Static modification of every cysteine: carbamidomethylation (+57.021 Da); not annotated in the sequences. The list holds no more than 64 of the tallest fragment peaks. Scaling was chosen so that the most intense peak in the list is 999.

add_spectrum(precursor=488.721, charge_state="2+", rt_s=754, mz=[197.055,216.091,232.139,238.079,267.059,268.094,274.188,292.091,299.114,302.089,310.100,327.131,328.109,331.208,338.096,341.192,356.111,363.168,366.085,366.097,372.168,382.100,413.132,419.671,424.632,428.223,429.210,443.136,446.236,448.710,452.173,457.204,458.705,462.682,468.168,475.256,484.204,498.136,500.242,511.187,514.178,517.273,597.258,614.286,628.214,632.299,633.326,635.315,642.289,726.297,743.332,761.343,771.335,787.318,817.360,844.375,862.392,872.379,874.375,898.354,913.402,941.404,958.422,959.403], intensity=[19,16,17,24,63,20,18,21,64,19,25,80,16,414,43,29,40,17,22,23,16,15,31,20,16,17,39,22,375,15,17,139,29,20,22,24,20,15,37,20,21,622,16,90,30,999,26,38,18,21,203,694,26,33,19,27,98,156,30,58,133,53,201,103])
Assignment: NTEDADVGR (0.99)
Chemical formula: C37H61N13O18 | Theoretical neutral mass: 975.4258 Da | Intensity explained: 67% | Backbone bonds with an ion: 7 of 8 | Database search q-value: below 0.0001 | Source protein: Tyrosine--tRNA ligase (tyrS, B8GWL9) | Stretches of unproven order: G8-R9
Peak identities: y2 232.14 | b3-H2O 327.13 | y3 331.21 | y7-H2O++ 372.17 | y4-H2O 428.22 | y4-NH3 429.21 | b4-NH3 443.14 | y4 446.24 | y5-NH3 500.24 | b5-NH3 514.18 | y5 517.27 | y6-H2O 614.29 | y6 632.30 | y7-H2O 743.33 | y7 761.34 | y8-H2O 844.38 | y8 862.39

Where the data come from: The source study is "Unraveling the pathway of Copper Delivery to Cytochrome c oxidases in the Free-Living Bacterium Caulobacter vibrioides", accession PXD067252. The sample was sourced from Caulobacter vibrioides NA1000. Recorded for this sample: strain: NA1000; material: whole cells. For digestion, trypsin was used. The data come from timsTOF Pro.